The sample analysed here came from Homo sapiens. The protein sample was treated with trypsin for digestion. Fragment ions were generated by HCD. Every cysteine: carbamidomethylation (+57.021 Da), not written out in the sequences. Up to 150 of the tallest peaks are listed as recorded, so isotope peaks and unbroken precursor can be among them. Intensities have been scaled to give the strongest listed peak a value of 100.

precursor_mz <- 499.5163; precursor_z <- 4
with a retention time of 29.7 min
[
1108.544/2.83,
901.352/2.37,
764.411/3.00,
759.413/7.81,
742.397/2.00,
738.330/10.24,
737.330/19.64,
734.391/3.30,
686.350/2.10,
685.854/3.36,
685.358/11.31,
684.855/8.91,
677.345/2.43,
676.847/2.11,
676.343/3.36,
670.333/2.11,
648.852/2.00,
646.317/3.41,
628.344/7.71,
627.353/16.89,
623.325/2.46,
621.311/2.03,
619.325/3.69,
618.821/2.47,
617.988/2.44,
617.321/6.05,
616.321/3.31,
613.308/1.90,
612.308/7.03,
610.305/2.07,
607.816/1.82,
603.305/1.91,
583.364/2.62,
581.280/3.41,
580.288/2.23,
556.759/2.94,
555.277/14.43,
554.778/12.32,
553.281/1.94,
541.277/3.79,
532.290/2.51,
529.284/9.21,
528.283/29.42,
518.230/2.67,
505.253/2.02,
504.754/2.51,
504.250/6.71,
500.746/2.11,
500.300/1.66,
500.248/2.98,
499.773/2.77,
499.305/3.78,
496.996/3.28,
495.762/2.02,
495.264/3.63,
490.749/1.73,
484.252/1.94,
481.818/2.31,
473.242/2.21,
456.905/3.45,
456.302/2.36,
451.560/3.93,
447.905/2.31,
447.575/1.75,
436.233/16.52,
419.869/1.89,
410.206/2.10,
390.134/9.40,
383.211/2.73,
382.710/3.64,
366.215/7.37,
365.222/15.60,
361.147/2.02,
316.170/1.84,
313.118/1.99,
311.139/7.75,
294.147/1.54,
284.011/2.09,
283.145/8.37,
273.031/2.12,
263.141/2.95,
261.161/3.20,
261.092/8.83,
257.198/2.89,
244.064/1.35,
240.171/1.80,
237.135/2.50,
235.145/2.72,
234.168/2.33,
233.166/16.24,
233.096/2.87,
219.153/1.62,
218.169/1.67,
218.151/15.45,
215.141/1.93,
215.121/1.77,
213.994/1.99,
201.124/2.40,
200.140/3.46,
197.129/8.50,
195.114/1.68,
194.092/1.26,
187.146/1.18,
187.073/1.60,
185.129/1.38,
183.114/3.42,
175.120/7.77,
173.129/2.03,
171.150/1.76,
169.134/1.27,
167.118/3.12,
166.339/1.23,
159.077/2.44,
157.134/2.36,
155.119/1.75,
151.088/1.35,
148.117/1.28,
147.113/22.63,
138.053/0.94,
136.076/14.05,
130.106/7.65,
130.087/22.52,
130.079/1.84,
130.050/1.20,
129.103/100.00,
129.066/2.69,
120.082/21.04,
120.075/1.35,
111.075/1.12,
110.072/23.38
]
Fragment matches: immonium H = 110.072, immonium H iso1 = 111.075, immonium F = 120.082, b2^2 = 129.103, y1-NH3 = 130.087, immonium Y = 136.076, y1 = 147.113, y1 iso1 = 148.117, int(TG) = 159.077, y3^2 = 183.114, int(GE) = 187.073, y2-H2O = 200.140, y2-NH3 = 201.124, y2 = 218.151, y2 iso1 = 219.153, int(ME-CO) = 233.096, int(VY-CO) = 235.145, int(HV) = 237.135, b2-NH3 = 240.171, b2 = 257.198, int(ME) = 261.092, int(VY) = 263.141, int(YF-CO) = 283.145, int(YF) = 311.139, y3 = 365.222, y6^2 = 382.710, y6^2 iso1 = 383.211, int(MEE) = 390.134, b12^3 = 456.905, precursor-NH3^4 = 495.264, y9^2 = 504.250, y9^2 iso1 = 504.754, y9^2 iso2 = 505.253, int(KMEE) = 518.230, y4 = 528.283, y4 iso1 = 529.284, y10^2 = 554.778, y10^2 iso1 = 555.277, y15^3 = 580.288, b11-NH3^2 = 607.816, y11-NH3^2 = 610.305, b11^2 = 616.321, y11^2 = 618.821, y11^2 iso1 = 619.325, y5 = 627.353, b12-NH3^2 = 676.343, b12-NH3^2 iso1 = 676.847, b12-NH3^2 iso2 = 677.345, b12^2 = 684.855, b12^2 iso1 = 685.358, b12^2 iso2 = 685.854, b12^2 iso3 = 686.350, b13^2 = 734.391, b6 = 759.413, y6 = 764.411, y10 = 1108.544
Best hit: KKMEELKTGGEHVYFAK, 0.99
Mods: none
Formula: C90H143N23O26S
Mass error: +3.3 ppm
Share of listed intensity explained: 66%
Backbone bonds with an ion: 10 of 16
Protein match: THO complex subunit 1 (THOC1, Q96FV9)
Observed mass: 1994.036 Da
Order not shown by the fragments: M3-L6, G9-E11